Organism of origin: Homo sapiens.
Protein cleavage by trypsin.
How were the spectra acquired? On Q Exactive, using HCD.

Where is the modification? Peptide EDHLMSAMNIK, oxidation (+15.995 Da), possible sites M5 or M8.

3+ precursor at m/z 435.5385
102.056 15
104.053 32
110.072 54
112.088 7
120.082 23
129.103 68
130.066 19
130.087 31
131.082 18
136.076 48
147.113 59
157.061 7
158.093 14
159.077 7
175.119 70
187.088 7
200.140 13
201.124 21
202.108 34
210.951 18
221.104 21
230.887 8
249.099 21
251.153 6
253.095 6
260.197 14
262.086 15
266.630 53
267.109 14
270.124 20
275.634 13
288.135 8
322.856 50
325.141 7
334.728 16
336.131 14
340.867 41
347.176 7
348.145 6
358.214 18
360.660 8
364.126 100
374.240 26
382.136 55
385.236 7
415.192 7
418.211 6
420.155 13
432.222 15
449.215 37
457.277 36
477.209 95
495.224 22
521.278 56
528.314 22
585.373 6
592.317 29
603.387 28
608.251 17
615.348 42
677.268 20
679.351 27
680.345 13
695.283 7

The site turns out to be M8: EDHLMSAM(ox)NIK. With the modification on M8 there is a fit to y4 at 521.278, y5 at 592.317 and y6 at 679.351; with it on M5 there is not.

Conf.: fairly high, 95%
Labelled peaks: 147.113: y1, 260.197: y2, 374.240: y3, 521.278: y4, 592.317: y5, 679.351: y6, 382.136: b3, 495.224: b4, 129.103: y1-18, 130.087: y1-17, 457.277: y4-64, 528.314: y5-64, 615.348: y6-64, 364.126: b3-18, 477.209: b4-18, 608.251: b5-18, 695.283: b6-18, 348.145: b6-18^2, 102.056: a1, 420.155: internal SAM(ox)N, 104.053: immonium M, 110.072: immonium H